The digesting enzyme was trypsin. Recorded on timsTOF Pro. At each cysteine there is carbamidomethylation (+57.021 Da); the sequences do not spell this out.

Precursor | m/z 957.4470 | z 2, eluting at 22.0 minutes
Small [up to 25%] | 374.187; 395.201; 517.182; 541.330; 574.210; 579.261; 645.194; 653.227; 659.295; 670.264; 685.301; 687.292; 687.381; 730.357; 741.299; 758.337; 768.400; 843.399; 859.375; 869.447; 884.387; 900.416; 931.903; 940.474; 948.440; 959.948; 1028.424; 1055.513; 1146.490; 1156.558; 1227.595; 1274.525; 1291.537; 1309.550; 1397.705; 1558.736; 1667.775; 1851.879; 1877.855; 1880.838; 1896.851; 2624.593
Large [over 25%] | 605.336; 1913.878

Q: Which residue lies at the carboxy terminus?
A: Residue: lysine (K).

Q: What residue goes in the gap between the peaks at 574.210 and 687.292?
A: Here the gap is 113.082, a match for leucine or isoleucine (L/I) with its residue mass of 113.084.

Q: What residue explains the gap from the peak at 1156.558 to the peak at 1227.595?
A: The peaks are 71.037 apart, matching alanine (A) with residue mass 71.037.

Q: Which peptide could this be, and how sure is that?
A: NNQCGIATDATYPIM[Oxidation]TK (99%)

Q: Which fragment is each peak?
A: 1913.88 = prec+; 605.34 = y5+; 1227.60 = y11+; 687.29 = b6+; 1156.56 = y10+; 768.40 = y6+; 1309.55 = b12+; 869.45 = y7+; 517.18 = b4+; 1055.51 = y9+; 758.34 = b7+; 670.26 = b6-NH3+; 574.21 = b5+; 741.30 = b7-NH3+; 843.40 = y15++; 940.47 = y8+; 1146.49 = b11+; 1291.54 = b12-H2O+; 1397.71 = y13+; 859.38 = b8+; 1028.42 = b10-NH3+; 948.44 = prec-H2O++; 659.30 = a6+; 900.42 = y16++; 395.20 = y3+; 1667.78 = y15-H2O+

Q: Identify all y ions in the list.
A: y3, y5, y6, y7, y8, y9, y10, y11, y13, y15 and y16.

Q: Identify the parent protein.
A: Cathepsin cysteine protease (AM587_10005419, A0A0W8BVF0), residues 340 to 356.

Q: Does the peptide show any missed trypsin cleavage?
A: No missed cleavages.